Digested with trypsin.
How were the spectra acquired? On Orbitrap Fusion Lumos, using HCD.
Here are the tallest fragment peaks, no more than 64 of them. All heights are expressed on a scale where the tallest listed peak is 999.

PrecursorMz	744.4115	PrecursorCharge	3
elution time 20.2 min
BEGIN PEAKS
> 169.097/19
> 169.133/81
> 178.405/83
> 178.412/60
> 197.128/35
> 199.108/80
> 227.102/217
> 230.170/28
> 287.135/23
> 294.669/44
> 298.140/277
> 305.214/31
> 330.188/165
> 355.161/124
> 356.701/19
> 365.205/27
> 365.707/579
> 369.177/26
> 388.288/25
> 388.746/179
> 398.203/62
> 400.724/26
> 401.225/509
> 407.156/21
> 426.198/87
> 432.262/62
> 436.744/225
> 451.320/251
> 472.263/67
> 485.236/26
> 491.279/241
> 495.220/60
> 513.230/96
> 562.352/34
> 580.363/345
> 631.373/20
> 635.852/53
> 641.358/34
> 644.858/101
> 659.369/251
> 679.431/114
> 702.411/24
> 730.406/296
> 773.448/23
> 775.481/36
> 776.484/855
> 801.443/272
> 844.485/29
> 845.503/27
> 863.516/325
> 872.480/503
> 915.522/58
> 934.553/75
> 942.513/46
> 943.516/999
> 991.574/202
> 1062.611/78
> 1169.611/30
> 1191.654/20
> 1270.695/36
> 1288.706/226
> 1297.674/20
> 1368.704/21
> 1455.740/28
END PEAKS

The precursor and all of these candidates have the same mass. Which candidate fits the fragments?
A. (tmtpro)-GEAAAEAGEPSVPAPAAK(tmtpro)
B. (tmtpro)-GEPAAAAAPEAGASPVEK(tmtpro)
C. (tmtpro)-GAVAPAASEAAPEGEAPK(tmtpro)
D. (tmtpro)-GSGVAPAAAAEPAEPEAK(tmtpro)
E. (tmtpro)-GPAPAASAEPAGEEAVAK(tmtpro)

B; (tmtpro)-GEPAAAAAPEAGASPVEK(tmtpro). Totals of matched b and y ions: 2 for A, 23 for B, 1 for C, 4 for D and 1 for E.

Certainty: 99%
Fragment matches:
169.097 → internal PA
169.133 → internal PV-28
197.128 → internal PV
199.108 → internal EP-28
227.102 → internal EP
287.135 → internal AGAS
298.140 → internal EPA
305.214 → intact tag
355.161 → internal PEAG
369.177 → internal EPAA
388.746 → y4^2+
426.198 → internal PEAGA
432.262 → y5^2+
451.320 → y1
491.279 → b2
513.230 → internal PEAGAS
562.352 → y2-18
580.363 → y2
631.373 → a4
635.852 → y10-18^2+
641.358 → b4-18
644.858 → y10^2+
659.369 → b4
679.431 → y3
702.411 → a5
730.406 → b5
773.448 → a6
776.484 → y4
801.443 → b6
844.485 → a7
845.503 → y5-18
863.516 → y5
872.480 → b7
915.522 → a8
934.553 → y6
943.516 → b8
991.574 → y7
1062.611 → y8
1169.611 → b10
1191.654 → y9
1270.695 → y10-18
1288.706 → y10
1297.674 → b12
1368.704 → b13
1455.740 → b14